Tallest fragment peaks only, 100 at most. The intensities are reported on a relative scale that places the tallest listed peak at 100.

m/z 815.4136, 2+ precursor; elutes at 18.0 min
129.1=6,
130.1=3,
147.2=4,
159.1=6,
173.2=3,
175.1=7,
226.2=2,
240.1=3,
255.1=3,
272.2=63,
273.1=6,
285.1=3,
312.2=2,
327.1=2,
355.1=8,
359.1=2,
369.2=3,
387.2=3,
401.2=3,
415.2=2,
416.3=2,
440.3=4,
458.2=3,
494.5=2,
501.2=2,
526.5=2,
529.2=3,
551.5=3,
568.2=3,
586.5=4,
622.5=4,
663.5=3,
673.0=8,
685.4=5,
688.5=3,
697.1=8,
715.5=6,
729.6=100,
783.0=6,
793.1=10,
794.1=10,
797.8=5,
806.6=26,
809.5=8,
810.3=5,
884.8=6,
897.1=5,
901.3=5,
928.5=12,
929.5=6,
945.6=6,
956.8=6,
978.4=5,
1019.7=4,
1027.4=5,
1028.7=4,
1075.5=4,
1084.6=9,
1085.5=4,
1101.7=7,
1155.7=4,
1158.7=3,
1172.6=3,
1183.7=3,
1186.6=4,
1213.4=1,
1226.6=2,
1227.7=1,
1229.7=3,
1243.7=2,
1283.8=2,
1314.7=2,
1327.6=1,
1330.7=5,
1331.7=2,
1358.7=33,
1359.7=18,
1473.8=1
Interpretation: GDITAAGVTEASREPR (0.99)
Modifications: none | Formula: C66H112N22O26 | Calculated monoisotopic mass: 1628.8118 Da | Cleavages seen: 10 of 15 | Source protein: Tight junction protein 2 (Tjp2, Q9Z0U1) | Measured neutral mass: 1628.813 Da | Cleavage: one end was not made by the enzyme
Explained peaks: [(173.2, "b2"), (175.1, "y1"), (255.1, "y2-17"), (272.2, "y2"), (369.2, "b4-18"), (387.2, "b4"), (401.2, "y3"), (440.3, "b5-18"), (458.2, "b5"), (551.5, "y10^2"), (622.5, "y12^2"), (673.0, "y13^2"), (685.4, "b8"), (715.5, "y6"), (729.6, "y14^2"), (806.6, "precursor-18^2"), (928.5, "y8-17"), (929.5, "y8-17+i"), (945.6, "y8"), (1084.6, "y10-17"), (1085.5, "y10-17+i"), (1101.7, "y10"), (1155.7, "y11-17"), (1172.6, "y11"), (1226.6, "y12-17"), (1227.7, "y12-17+i"), (1229.7, "b13"), (1243.7, "y12"), (1330.7, "a14"), (1358.7, "b14"), (1359.7, "b14+i")]

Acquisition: The specimen is from Mus musculus. Experimental condition: strain: TX1072 female embryonic stem cell line or derived clone; material: embryonic stem cell nuclear extract; extract: anti-FLAG immunoprecipitation, on-bead digest. Cleavage enzyme: trypsin. MS instrument: Orbitrap Fusion | fragmentation: HCD. Fragments were measured at unit resolution, so match them within 0.5 m/z.